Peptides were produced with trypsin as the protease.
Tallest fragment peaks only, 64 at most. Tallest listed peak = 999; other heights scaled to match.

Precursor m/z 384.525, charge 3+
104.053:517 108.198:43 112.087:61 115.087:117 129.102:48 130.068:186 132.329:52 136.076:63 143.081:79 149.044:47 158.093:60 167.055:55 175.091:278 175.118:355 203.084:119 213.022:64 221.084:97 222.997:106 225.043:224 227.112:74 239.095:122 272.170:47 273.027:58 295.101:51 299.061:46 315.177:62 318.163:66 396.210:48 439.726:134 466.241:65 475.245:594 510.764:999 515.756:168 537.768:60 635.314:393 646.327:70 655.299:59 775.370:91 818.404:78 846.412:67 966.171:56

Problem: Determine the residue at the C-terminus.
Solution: Arginine (R).

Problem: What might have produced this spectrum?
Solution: MAASRPYAER
Match confidence: 99%

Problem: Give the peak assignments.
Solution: 104.053 imm M, 112.087 imm R-NH3, 115.087 int. AA-CO, 136.076 imm Y, 143.081 int. AA, 158.093 y1-NH3, 175.091 a2, 175.118 y1, 203.084 b2, 315.177 int. ASR, 318.163 y5++, 396.210 y6++, 439.726 y7++, 466.241 y8-H2O++, 475.245 y8++, 510.764 y9++, 635.314 y5

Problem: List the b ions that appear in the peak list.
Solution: b2.

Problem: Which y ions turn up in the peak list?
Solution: y1, y5, y6, y7, y8 and y9.

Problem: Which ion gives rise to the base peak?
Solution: That peak, m/z 510.764, is y9++: the last 9 residues (AASRPYAER), charge 2+.